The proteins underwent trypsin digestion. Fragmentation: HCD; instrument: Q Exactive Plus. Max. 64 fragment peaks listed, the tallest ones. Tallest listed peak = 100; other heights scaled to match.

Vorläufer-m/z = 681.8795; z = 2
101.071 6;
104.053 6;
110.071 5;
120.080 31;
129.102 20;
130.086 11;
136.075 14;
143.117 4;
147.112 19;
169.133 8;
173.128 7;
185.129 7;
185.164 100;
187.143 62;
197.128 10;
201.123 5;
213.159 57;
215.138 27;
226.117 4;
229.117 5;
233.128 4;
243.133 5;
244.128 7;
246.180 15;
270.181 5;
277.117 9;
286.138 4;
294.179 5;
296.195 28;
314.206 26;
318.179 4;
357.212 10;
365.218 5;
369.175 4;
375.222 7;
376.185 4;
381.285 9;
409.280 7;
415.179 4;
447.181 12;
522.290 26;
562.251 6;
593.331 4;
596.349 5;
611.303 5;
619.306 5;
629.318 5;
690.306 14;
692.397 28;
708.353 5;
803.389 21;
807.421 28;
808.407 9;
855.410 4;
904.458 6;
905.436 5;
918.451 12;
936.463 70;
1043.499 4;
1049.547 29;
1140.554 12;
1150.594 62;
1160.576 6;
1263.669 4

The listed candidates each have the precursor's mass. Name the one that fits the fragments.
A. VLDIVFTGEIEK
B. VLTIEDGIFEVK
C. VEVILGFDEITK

Candidate B. b and y ions with a match: 4 for A, 12 for B and 3 for C.

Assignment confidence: 99%
Identified fragments: imm F = 120.080, y1-H2O = 129.102, y1-NH3 = 130.086, y1 = 147.112, a2 = 185.164, internal-LT-CO = 187.143, internal-LT-H2O = 197.128, internal-EV-CO = 201.123, b2 = 213.159, internal-LT = 215.138, internal-EV = 229.117, internal-IE = 243.133, y2 = 246.180, internal-FE = 277.117, internal-DGI = 286.138, b3-H2O = 296.195, b3 = 314.206, internal-GIF = 318.179, y3-H2O = 357.212, y3 = 375.222, internal-FEV = 376.185, b4-H2O = 409.280, internal-IEDG = 415.179, y4 = 522.290, y6 = 692.397, y7 = 807.421, y8-H2O = 918.451, y8 = 936.463, y9 = 1049.547, y10 = 1150.594, y11 = 1263.669